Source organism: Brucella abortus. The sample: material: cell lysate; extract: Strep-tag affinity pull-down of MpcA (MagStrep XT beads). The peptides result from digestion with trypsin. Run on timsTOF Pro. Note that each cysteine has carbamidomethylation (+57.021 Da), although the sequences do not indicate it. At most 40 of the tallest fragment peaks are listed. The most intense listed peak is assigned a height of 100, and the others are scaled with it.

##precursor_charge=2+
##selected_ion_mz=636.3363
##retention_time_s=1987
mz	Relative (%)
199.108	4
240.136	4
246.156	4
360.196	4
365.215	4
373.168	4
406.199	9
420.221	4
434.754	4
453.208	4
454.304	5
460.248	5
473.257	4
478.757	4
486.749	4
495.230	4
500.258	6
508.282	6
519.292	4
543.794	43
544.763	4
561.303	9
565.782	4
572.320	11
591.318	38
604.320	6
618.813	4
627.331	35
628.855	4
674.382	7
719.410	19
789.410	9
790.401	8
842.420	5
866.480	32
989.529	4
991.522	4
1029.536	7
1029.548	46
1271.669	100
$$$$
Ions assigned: y5 at 591.318; y6 +K at 719.410; y7 +F at 866.480; y8 +Y at 1029.536; b3 +EIY at 406.199; parent-18^2 at 627.331; parent at 1271.669
Best hit: EIYFKPFAEK 0.90
Mass error: -1.4 ppm
Intensity explained: 49%
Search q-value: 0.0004
Species: Brucella abortus
Observed mass: 1270.658 Da
Probably co-isolated: IAPTVDLTVDAR (2+, m/z 635.85): y2 at 246.156; y5 at 561.303; y6 at 674.382; y7 at 789.410; y9 at 989.529